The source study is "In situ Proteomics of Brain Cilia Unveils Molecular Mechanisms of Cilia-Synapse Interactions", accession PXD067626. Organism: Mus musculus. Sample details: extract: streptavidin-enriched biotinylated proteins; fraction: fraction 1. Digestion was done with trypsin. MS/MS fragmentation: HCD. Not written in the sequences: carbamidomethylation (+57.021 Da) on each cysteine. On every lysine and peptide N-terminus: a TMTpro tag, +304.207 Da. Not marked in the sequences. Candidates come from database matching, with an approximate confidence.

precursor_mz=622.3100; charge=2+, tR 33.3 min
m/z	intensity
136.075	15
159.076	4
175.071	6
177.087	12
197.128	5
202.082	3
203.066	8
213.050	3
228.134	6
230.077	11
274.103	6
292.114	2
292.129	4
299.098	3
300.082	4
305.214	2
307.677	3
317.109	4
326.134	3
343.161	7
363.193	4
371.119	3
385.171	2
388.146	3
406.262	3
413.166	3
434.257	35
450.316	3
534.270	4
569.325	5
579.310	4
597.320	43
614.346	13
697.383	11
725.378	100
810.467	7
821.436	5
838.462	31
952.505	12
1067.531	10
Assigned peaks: y2 +SA at 177.087, y3 +D at 292.114, b1 +E at 434.257, b2 +Y at 597.320, b3 +Q at 725.378, b4 +L at 838.462, b5 +N at 952.505, b6 +D at 1067.531, y2-H2O at 159.076, y3-H2O at 274.103, y4-H2O at 388.146, b2-H2O at 579.310, b4-NH3 at 821.436, a1 at 406.262, a2 at 569.325, a3 at 697.383, a4 at 810.467, int DS-CO at 175.071, int ND-CO at 202.082, int DS at 203.066, int LN at 228.134, int ND at 230.077, int YQ at 292.129, int NDS-H2O at 299.098, int NDS at 317.109, int LND at 343.161, imm. Y at 136.075, cleaved tag at 305.214
Top candidate: EYQLNDSA [confident, 99%]
Formula: C47[13C]7H83N11[15N]2O20 | Calculated monoisotopic mass: 1242.6053 Da | Intensity explained: 88% | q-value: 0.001 | Measured neutral mass: 1242.605 Da | Termini: one end was not made by the enzyme | Residues whose order the peaks leave open: S7-A8